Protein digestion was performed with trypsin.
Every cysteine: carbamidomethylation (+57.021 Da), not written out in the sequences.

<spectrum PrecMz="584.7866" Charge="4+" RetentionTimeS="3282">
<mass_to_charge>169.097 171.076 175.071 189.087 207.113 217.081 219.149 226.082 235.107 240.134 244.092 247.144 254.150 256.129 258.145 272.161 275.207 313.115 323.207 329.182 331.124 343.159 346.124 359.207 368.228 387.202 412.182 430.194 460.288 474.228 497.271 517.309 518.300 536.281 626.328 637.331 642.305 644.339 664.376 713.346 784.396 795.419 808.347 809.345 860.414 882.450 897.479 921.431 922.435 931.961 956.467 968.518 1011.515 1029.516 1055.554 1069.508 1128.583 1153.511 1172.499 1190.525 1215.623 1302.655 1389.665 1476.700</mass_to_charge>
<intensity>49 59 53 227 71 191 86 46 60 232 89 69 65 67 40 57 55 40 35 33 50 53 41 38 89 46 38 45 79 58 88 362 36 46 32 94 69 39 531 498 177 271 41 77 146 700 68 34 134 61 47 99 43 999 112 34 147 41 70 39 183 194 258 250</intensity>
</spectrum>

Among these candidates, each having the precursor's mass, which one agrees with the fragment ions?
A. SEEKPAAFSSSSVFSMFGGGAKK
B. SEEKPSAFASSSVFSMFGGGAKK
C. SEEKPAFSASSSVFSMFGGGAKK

Candidate A.

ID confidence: 0.99
Assignments: 169.097 is internal PA | 175.071 is internal SS | 189.087 is a2 | 207.113 is internal FS-CO | 217.081 is b2 | 219.149 is internal VF-CO | 235.107 is internal FS | 240.134 is internal PAA | 247.144 is internal VF | 258.145 is internal EK | 275.207 is y2 | 346.124 is b3 | 368.228 is internal KPAA | 387.202 is internal PAAF | 460.288 is y5 | 517.309 is y6 | 642.305 is b6 | 664.376 is y7 | 713.346 is b7 | 795.419 is y8 | 860.414 is b8 | 882.450 is y9 | 931.961 is y19^2 | 1011.515 is y10-H2O | 1029.516 is y10 | 1128.583 is y11 | 1190.525 is b12-H2O | 1215.623 is y12 | 1302.655 is y13 | 1389.665 is y14 | 1476.700 is y15
Probable co-eluting peptide: ISALFTTYPR, charge 2, m/z 584.82; its peaks: 272.161 is b3 | 536.281 is y4 | 637.331 is y5 | 784.396 is y6 | 897.479 is y7 | 968.518 is y8 | 1055.554 is y9